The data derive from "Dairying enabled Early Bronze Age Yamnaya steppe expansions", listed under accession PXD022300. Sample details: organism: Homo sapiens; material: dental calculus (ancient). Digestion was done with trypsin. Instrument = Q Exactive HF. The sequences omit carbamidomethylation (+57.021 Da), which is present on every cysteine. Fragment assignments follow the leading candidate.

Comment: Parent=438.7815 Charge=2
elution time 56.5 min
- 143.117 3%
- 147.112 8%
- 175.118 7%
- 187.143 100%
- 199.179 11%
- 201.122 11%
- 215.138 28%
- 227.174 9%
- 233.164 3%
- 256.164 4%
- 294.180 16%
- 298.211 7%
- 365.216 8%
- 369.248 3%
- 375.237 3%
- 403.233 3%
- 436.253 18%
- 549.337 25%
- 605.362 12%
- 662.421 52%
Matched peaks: 147.112 -> y1 +K; 294.180 -> y2 +F; 365.216 -> y3 +A; 436.253 -> y4 +A; 549.337 -> y5 +L; 662.421 -> y6 +I; 215.138 -> b2 +TL; 187.143 -> a2; 199.179 -> internal LI-CO; 227.174 -> internal LI; 256.164 -> internal LAA; 298.211 -> internal ILA; 369.248 -> internal ILAA; 403.233 -> internal LAAF
Assignment: TLILAAFK 99%
Chemical formula: C43H73N9O10 | Monoisotopic mass: 875.5480 Da | Mass error: +0.5 ppm | Explained intensity: 89% | Bonds covered: 6 of 7 | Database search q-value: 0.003